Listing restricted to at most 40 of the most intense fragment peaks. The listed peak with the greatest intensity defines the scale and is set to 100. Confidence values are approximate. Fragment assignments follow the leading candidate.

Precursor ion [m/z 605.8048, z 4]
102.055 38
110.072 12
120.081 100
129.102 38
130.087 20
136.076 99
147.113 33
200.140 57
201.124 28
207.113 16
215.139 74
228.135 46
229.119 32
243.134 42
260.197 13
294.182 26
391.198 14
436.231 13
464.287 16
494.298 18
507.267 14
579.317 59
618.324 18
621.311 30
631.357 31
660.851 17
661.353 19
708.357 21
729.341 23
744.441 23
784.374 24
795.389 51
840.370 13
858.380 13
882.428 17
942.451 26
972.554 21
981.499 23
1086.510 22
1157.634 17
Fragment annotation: [(147.113, "y1+"), (294.182, "y2+"), (494.298, "y4+"), (631.357, "y5+"), (744.441, "y6+"), (972.554, "y8+"), (1157.634, "y10+"), (579.317, "y10++"), (660.851, "y11++"), (243.134, "b2+"), (729.341, "b7+"), (129.102, "y1-H2O+"), (130.087, "y1-NH3+"), (215.139, "a2+"), (201.124, "internal TV"), (229.119, "internal DL"), (102.055, "Imm-E"), (110.072, "Imm-H"), (120.081, "Imm-F"), (136.076, "Imm-Y"), (661.353, "y11++ 13C")]
Best match: LEEGKGDLEEYGQDLLHTVFK [98%]
Modified residues: none
Error: -0.3 ppm
Explained intensity: 63%
Bonds covered: 10 of 20
Species: Homo sapiens
Order not fixed by the main ion series: L1-E2, E3-D7, L8-E10, G12-Q13, D14-L15, T18-V19

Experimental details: The biological source of the sample is Homo sapiens. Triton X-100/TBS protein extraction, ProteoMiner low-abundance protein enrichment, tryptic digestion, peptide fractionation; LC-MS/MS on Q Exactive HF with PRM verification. For these spectra the fragmentation method was HCD.